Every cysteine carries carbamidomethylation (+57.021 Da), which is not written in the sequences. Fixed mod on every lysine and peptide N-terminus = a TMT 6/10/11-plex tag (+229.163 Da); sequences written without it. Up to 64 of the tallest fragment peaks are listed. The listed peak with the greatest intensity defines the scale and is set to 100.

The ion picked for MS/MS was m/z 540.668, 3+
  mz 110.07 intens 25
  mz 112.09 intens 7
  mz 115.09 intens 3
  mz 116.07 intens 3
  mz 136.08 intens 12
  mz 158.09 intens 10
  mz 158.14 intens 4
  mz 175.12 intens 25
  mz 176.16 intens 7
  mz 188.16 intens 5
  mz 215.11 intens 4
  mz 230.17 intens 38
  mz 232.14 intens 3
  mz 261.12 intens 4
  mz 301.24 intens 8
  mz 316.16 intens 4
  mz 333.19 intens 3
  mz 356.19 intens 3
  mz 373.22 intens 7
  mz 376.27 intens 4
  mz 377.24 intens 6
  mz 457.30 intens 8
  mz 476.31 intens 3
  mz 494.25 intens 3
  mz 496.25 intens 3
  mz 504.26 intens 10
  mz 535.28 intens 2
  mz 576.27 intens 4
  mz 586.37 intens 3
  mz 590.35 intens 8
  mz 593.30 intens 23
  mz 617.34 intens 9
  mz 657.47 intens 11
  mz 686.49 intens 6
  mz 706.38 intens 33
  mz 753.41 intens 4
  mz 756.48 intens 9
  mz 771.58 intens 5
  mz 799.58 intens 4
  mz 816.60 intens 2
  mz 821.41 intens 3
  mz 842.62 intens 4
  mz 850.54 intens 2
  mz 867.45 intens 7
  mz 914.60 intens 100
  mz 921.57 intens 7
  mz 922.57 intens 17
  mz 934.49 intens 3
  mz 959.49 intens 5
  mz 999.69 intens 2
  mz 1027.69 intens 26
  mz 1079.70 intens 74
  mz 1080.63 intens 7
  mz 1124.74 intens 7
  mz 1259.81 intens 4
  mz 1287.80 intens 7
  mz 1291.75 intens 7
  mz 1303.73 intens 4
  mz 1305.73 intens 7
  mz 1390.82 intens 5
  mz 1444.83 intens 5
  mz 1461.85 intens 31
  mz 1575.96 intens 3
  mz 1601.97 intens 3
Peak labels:
175.12,y1
333.19,y3
593.30,y5
706.38,y6
934.49,y8
686.49,b2
914.60,b4
1027.69,b5
1287.80,b7
158.09,y1-NH3
316.16,y3-NH3
576.27,y5-NH3
999.69,a5
1259.81,a7
112.09,imm. R-NH3
230.17,intact tag
Proposed sequence: KVDLIIM[Oxidation]GTR
Estimated confidence: 80%
Runners-up: KVLDIIM[Oxidation]GTR (confidence 10%)
Measured neutral mass: 1618.982 Da

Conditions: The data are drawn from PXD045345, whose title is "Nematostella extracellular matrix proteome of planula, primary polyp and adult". Species of origin: Nematostella vectensis. Sample conditions: material: decellularized mesoglea (extracellular matrix). The protein sample was treated with trypsin for digestion. The mass spectrometer was Q Exactive.